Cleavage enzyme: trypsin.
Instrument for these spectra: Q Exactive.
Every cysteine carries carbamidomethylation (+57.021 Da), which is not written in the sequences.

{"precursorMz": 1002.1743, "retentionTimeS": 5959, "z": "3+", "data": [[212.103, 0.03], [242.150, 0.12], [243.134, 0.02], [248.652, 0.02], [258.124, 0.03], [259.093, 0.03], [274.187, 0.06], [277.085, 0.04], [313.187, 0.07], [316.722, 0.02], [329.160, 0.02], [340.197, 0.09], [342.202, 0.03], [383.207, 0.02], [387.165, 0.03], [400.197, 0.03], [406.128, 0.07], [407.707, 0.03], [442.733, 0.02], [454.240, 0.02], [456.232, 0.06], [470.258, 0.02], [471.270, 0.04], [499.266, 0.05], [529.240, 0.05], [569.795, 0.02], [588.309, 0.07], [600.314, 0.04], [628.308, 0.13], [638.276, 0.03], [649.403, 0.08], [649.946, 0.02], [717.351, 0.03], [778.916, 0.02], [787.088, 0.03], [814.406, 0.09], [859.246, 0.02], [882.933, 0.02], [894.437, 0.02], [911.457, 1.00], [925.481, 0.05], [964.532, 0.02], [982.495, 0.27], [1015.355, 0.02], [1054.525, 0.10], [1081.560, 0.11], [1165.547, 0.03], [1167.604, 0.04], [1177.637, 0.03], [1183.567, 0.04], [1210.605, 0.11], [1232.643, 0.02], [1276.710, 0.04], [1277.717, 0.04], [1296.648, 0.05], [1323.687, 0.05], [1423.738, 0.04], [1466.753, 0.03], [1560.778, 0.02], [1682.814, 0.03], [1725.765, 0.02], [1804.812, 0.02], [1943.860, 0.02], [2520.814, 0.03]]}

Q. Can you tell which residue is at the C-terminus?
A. Arginine (R)

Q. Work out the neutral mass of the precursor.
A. It is 3003.501 Da, since (m/z − 1.00728) × 3 gives that value.

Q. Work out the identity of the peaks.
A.
* 274.187 = y2
* 588.309 = y5
* 717.351 = y6
* 814.406 = y7
* 407.707 = y7++
* 911.457 = y8
* 456.232 = y8++
* 982.495 = y9
* 1081.560 = y10
* 1210.605 = y11
* 1323.687 = y12
* 242.150 = b3
* 313.187 = b4
* 499.266 = b5
* 628.308 = b6
* 1177.637 = b11
* 1276.710 = b12
* 1423.738 = b13
* 894.437 = y8-NH3
* 471.270 = a5
* 600.314 = a6
* 212.103 = internal-PN
* 243.134 = internal-EI
* 258.124 = internal-AW
* 259.093 = internal-EE
* 277.085 = internal-M[Oxidation]E
* 340.197 = internal-PNK
* 342.202 = internal-IEV
* 387.165 = internal-AWE
* 406.128 = internal-M[Oxidation]EE
* 638.276 = internal-PPEANE
* 649.403 = internal-PNKPLV
* 1277.717 = b12 isotope

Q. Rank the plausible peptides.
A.
- AAVAWEPNKPLVM[Oxidation]EEIEVAPPEANEVR 99%

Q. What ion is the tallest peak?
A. At m/z 911.457: y8, corresponding to the last 8 residues (PPEANEVR), charge 1+.

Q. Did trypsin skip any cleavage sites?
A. Missed cleavages: none.

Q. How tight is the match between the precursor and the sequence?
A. Error 0.0 ppm vs. calculated m/z 1002.1743.